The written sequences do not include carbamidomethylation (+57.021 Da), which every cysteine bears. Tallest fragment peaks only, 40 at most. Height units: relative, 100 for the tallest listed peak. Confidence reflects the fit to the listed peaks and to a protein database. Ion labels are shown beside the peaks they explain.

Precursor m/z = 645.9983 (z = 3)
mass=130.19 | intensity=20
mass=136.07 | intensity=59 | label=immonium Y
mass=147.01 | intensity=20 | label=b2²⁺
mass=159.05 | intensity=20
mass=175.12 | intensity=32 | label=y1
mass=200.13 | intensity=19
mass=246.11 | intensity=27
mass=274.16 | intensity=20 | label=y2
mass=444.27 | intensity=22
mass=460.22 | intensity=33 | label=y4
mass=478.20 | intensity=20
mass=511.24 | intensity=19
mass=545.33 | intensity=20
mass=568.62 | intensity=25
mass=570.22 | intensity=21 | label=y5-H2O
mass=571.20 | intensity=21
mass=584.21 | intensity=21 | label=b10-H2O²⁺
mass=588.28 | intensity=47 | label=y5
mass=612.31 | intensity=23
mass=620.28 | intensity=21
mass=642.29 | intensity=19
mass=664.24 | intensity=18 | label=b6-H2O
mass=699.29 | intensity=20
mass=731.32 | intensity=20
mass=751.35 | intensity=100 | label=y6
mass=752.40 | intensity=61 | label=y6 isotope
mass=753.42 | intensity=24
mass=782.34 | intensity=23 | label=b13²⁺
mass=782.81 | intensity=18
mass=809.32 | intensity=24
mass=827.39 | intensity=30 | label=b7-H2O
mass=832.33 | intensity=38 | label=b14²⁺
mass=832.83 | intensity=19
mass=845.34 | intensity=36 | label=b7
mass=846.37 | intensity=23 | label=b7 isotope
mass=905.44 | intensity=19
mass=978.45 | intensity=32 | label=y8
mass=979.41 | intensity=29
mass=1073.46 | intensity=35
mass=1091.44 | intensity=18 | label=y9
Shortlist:
1. KYDSSTYLNIYQSVVR (0.99)
Modifications: none | Bond coverage: 9 of 15 | Source protein: Uncharacterized protein (Tery_2328, Q112M4) | Location: 32-47 | Protein's organism: Trichodesmium erythraeum | Observed mass: 1934.973 Da

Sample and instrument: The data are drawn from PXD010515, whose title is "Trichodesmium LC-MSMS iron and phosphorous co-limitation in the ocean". The specimen is from Trichodesmium erythraeum IMS101. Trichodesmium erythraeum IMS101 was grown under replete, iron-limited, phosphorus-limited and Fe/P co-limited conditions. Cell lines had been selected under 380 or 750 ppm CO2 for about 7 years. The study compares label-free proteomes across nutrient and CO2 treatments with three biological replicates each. Recorded for this sample: strain: IMS101. Protease used: trypsin. Instrument = Orbitrap Fusion. The fragment scans are low resolution (about ±0.5 m/z).